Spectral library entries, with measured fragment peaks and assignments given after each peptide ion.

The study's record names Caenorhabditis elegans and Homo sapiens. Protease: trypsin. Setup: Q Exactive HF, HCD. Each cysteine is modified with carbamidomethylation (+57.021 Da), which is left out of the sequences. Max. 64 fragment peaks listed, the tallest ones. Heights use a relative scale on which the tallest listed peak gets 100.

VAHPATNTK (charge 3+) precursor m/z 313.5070
1. 70.066 / 9 [P immonium]
2. 70.151 / 2
3. 72.081 / 100 [V immonium]
4. 74.061 / 6 [y(1)²⁺]
5. 84.081 / 9 [K-NH3 immonium]
6. 86.097 / 5
7. 87.056 / 2 [N immonium]
8. 88.040 / 2
9. 110.064 / 2
10. 110.072 / 25 [H immonium]
11. 117.102 / 3
12. 129.103 / 9 [y(1)-H2O]
13. 130.087 / 5 [y(1)-NH3]
14. 136.076 / 2
15. 136.087 / 7
16. 138.066 / 2
17. 141.102 / 4 [internal PA-CO]
18. 143.119 / 2 [a(2)]
19. 147.113 / 9 [y(1)]
20. 159.113 / 4
21. 164.082 / 4
22. 166.061 / 19
23. 169.097 / 4 [internal PA]
24. 175.119 / 2
25. 181.109 / 31 [internal AH-CO]
26. 192.077 / 31
27. 203.120 / 1
28. 209.104 / 83 [internal AH]
29. 210.050 / 3
30. 216.098 / 3 [internal TN]
31. 224.637 / 3
32. 225.098 / 1
33. 228.134 / 2
34. 230.150 / 2 [y(2)-H2O]
35. 243.095 / 3
36. 248.162 / 5 [y(2)]
37. 255.643 / 4
38. 270.145 / 3 [internal PAT]
39. 290.160 / 2 [b(3)-H2O]
40. 306.154 / 2 [internal AHP]
41. 308.172 / 3 [b(3)]
42. 316.174 / 6 [y(6)²⁺]
43. 317.144 / 1 [internal TNT]
44. 329.192 / 2
45. 345.177 / 3 [y(3)-NH3]
46. 362.203 / 6 [y(3)]
47. 366.179 / 2
48. 384.188 / 5 [internal PATN]
49. 384.704 / 4 [y(7)²⁺]
50. 385.200 / 2
51. 400.229 / 8
52. 420.223 / 2 [y(8)²⁺]
53. 439.224 / 1
54. 463.251 / 7 [y(4)]
55. 467.226 / 3
56. 485.235 / 2 [internal PATNT]
57. 503.244 / 2
58. 511.262 / 3
59. 516.276 / 1 [y(5)-H2O]
60. 528.290 / 3
61. 534.286 / 6 [y(5)]
62. 613.331 / 6 [y(6)-H2O]
63. 614.318 / 3 [y(6)-NH3]
64. 631.342 / 47 [y(6)]
Confidence: secure

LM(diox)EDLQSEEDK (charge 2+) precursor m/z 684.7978
1. 101.071 / 18 [Q immonium]
2. 102.056 / 18 [E immonium]
3. 110.072 / 67
4. 112.051 / 18
5. 120.081 / 22
6. 129.102 / 62 [y(1)-H2O]
7. 130.087 / 28 [y(1)-NH3]
8. 136.043 / 26
9. 136.062 / 22
10. 136.076 / 28
11. 147.113 / 72 [y(1)]
12. 159.077 / 14
13. 169.097 / 11
14. 169.134 / 37
15. 171.076 / 10
16. 173.129 / 12
17. 175.119 / 45
18. 185.093 / 13
19. 187.144 / 11
20. 199.073 / 14
21. 201.124 / 23
22. 203.102 / 9
23. 204.135 / 34
24. 210.057 / 15
25. 216.098 / 11
26. 225.099 / 10
27. 229.120 / 10
28. 232.119 / 19
29. 242.152 / 15
30. 244.165 / 13
31. 249.127 / 70 [a(2)]
32. 250.120 / 17
33. 252.110 / 16
34. 260.161 / 12
35. 261.156 / 17
36. 262.141 / 18 [y(2)]
37. 277.121 / 100 [b(2)]
38. 290.114 / 18
39. 293.079 / 17
40. 353.183 / 11
41. 359.241 / 9
42. 373.170 / 9 [y(3)-H2O]
43. 391.181 / 20 [y(3)]
44. 408.104 / 30 [internal M(diox)ED]
45. 425.174 / 9
46. 466.269 / 12
47. 517.295 / 10
48. 520.216 / 9 [y(4)]
49. 521.193 / 22 [b(4)]
50. 580.288 / 9
51. 607.256 / 49 [y(5)]
52. 640.365 / 9
53. 658.722 / 10
54. 658.840 / 12
55. 669.395 / 54
56. 718.288 / 18 [y(6)-NH3]
57. 735.316 / 18 [y(6)]
58. 848.401 / 23 [y(7)]
59. 963.430 / 24 [y(8)]
60. 1033.561 / 9
61. 1092.470 / 44 [y(9)]
62. 1093.487 / 10
63. 1255.484 / 27 [y(10)]
64. 1256.507 / 9
Confidence: probable

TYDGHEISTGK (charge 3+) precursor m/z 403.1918
1. 84.045 / 21 [E-H2O immonium]
2. 84.081 / 34 [K-NH3 immonium]
3. 86.097 / 18 [L/I immonium]
4. 101.071 / 16
5. 102.055 / 4 [E immonium]
6. 110.072 / 40 [H immonium]
7. 113.071 / 4
8. 119.050 / 3
9. 128.071 / 4
10. 129.102 / 52 [y(1)-H2O]
11. 130.087 / 26 [y(1)-NH3]
12. 136.076 / 71 [Y immonium]
13. 147.113 / 30 [y(1)]
14. 159.077 / 3 [internal TG]
15. 167.093 / 6 [internal GH-CO]
16. 173.128 / 8 [internal IS-CO]
17. 174.091 / 5
18. 175.119 / 16
19. 178.062 / 3
20. 186.124 / 14 [y(2)-H2O]
21. 187.108 / 5 [y(2)-NH3]
22. 192.102 / 10
23. 193.097 / 9
24. 195.088 / 15 [internal GH]
25. 201.124 / 7 [internal IS]
26. 202.087 / 3
27. 204.135 / 35 [y(2)]
28. 210.061 / 4
29. 219.113 / 7
30. 233.093 / 5
31. 237.123 / 100 [a(2)]
32. 251.104 / 5 [internal YD-CO]
33. 267.109 / 9 [internal HE]
34. 279.099 / 6 [internal YD]
35. 282.120 / 4
36. 292.104 / 8
37. 305.182 / 18 [y(3)]
38. 310.114 / 20 [internal DGH]
39. 324.132 / 7 [internal GHE]
40. 368.195 / 4
41. 374.204 / 4 [y(4)-H2O]
42. 385.228 / 6
43. 386.204 / 25 [y(7)²⁺]
44. 392.214 / 23 [y(4)]
45. 397.197 / 9
46. 411.162 / 6
47. 414.715 / 16 [y(8)²⁺]
48. 439.157 / 24 [internal DGHE]
49. 445.185 / 5
50. 463.224 / 5 [y(9)-H2O²⁺]
51. 463.719 / 3 [y(9)-NH3²⁺]
52. 472.228 / 25 [y(9)²⁺]
53. 473.177 / 4 [internal YDGH]
54. 505.299 / 12 [y(5)]
55. 524.249 / 3
56. 531.290 / 5
57. 552.246 / 5
58. 553.763 / 4 [y(10)²⁺]
59. 602.224 / 6
60. 616.338 / 6
61. 621.268 / 3
62. 634.342 / 22 [y(6)]
63. 639.276 / 3
64. 828.425 / 5 [y(8)]
Confidence: secure

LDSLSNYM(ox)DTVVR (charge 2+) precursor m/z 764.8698
1. 110.072 / 53
2. 120.081 / 51
3. 129.066 / 26
4. 129.103 / 66
5. 130.086 / 46
6. 136.076 / 81 [Y immonium]
7. 147.113 / 85
8. 173.092 / 21
9. 173.129 / 94
10. 175.119 / 100 [y(1)]
11. 181.061 / 25
12. 183.113 / 33
13. 185.093 / 34
14. 186.088 / 20
15. 197.128 / 30
16. 198.088 / 22
17. 199.071 / 21
18. 201.087 / 21
19. 201.123 / 85 [a(2)]
20. 207.113 / 27
21. 212.103 / 36
22. 213.087 / 48
23. 215.139 / 75
24. 216.098 / 96
25. 218.150 / 32
26. 229.118 / 76 [b(2)]
27. 235.107 / 31
28. 240.098 / 23
29. 270.108 / 34
30. 287.136 / 21
31. 298.140 / 51 [b(3)-H2O]
32. 316.150 / 63 [b(3)]
33. 344.158 / 24
34. 383.230 / 19
35. 398.167 / 51
36. 456.173 / 38
37. 475.231 / 35
38. 497.237 / 29
39. 589.329 / 21 [y(5)]
40. 607.300 / 25 [y(10)²⁺]
41. 643.343 / 31
42. 675.344 / 60
43. 676.340 / 76
44. 696.802 / 25
45. 712.286 / 30
46. 734.300 / 24
47. 740.330 / 32
48. 742.295 / 41
49. 757.422 / 89
50. 788.429 / 61
51. 789.435 / 62
52. 887.494 / 26
53. 888.502 / 42
54. 899.420 / 29 [y(7)]
55. 949.470 / 32 [y(8)-CH4SO]
56. 1013.469 / 27 [y(8)]
57. 1021.469 / 22
58. 1036.506 / 53 [y(9)-CH4SO]
59. 1073.565 / 27
60. 1100.510 / 49 [y(9)]
61. 1146.591 / 22
62. 1188.591 / 32
63. 1212.581 / 20
64. 1285.677 / 30
Confidence: secure

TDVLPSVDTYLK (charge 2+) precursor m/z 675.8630
1. 101.071 / 19
2. 102.055 / 17
3. 110.072 / 19
4. 120.081 / 48
5. 129.066 / 9
6. 129.103 / 31 [y(1)-H2O]
7. 130.086 / 18 [y(1)-NH3]
8. 136.076 / 41 [Y immonium]
9. 143.118 / 8
10. 147.113 / 34 [y(1)]
11. 157.097 / 8 [internal PS-CO]
12. 157.133 / 7
13. 169.133 / 10
14. 171.076 / 7
15. 171.112 / 9
16. 175.120 / 16
17. 183.150 / 11 [internal LP-CO]
18. 185.092 / 10 [internal PS]
19. 185.165 / 16 [internal VL-CO]
20. 187.108 / 7 [internal SV]
21. 189.087 / 16 [a(2)]
22. 191.118 / 8
23. 197.129 / 20
24. 199.181 / 7
25. 201.124 / 8
26. 211.144 / 11 [internal LP]
27. 213.159 / 7 [internal VL]
28. 215.139 / 33
29. 217.082 / 100 [b(2)]
30. 217.133 / 12
31. 219.113 / 10
32. 242.150 / 9
33. 243.134 / 8
34. 244.130 / 11
35. 245.130 / 10
36. 247.107 / 8 [internal TY-H2O]
37. 258.109 / 9
38. 260.197 / 12 [y(2)]
39. 262.140 / 16
40. 265.118 / 32 [internal TY]
41. 288.155 / 13 [a(3)]
42. 293.113 / 28
43. 297.108 / 7
44. 316.150 / 90 [b(3)]
45. 353.181 / 7
46. 361.207 / 10
47. 399.188 / 23 [internal PSVD]
48. 425.239 / 6 [internal DVLP]
49. 461.748 / 15 [y(8)²⁺]
50. 482.224 / 13
51. 487.219 / 11
52. 524.308 / 14 [y(4)]
53. 571.343 / 13
54. 635.302 / 9
55. 639.329 / 9 [y(5)]
56. 645.288 / 12
57. 663.302 / 7 [internal PSVDTY]
58. 719.407 / 7
59. 825.438 / 10 [y(7)]
60. 830.478 / 12
61. 904.478 / 7 [y(8)-H2O]
62. 922.490 / 71 [y(8)]
63. 944.560 / 9
64. 1035.568 / 9 [y(9)]
Confidence: secure